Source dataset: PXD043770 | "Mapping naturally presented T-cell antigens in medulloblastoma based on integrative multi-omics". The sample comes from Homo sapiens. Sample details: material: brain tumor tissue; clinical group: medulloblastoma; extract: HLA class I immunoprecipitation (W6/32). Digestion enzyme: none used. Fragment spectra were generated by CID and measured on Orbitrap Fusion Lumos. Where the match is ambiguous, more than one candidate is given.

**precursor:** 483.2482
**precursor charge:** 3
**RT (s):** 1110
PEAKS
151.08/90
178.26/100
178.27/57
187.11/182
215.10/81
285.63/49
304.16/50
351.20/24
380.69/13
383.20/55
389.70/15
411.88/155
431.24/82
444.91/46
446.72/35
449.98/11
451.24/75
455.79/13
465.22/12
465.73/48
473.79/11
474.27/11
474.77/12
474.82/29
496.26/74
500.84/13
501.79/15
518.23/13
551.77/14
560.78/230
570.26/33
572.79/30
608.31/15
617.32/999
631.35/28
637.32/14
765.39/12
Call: DVIEVHGKHEER, 0.99
Molecular formula: C61H98N20O21; Calculated monoisotopic mass: 1446.7215 Da; Mass error: +0.8 ppm; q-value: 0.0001; Source protein: Alpha-crystallin B chain (CRYAB, P02511); Taxon: Homo sapiens; Stretches of unproven order: H6-K8, H9-E10
Peak annotations:
ion	m/z
a2	187.11
b2	215.10
y4²⁺	285.63
y2	304.16
y10³⁺	411.88
y11³⁺	444.91
y7²⁺	446.72
y8²⁺	496.26
y9-H2O²⁺	551.77
y9²⁺	560.78
y4	570.26
b10²⁺	572.79
y10-H2O²⁺	608.31
y10²⁺	617.32
b11²⁺	637.32